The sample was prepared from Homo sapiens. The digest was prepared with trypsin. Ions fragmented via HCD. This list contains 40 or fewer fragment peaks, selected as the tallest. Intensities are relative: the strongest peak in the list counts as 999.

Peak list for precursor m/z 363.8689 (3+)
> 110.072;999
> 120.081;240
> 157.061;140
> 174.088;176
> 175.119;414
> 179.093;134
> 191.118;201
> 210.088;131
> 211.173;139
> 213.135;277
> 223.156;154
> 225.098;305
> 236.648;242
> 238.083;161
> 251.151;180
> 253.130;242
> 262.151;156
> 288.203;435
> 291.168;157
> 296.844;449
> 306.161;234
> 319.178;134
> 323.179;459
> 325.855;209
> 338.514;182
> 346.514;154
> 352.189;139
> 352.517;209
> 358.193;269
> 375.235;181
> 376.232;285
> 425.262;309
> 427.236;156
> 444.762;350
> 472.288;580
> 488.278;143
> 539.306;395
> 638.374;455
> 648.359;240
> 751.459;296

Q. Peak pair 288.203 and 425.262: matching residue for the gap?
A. The residue mass of histidine (H) is 137.059, which matches the gap of 137.059.

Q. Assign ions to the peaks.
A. 175.119 is y1+, 288.203 is y2+, 425.262 is y3+, 213.135 is y3++, 539.306 is y4+, 638.374 is y5+, 751.459 is y6+, 376.232 is y6++, 444.762 is y7++, 296.844 is y7+++, 488.278 is y8++, 325.855 is y8+++, 174.088 is a2+, 358.193 is precursor-NH3+++, 223.156 is HL-CO internal, 225.098 is SH internal, 251.151 is HL internal, 110.072 is imm H

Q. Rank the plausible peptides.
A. NSHLVNHLR
Chance of being right: 99%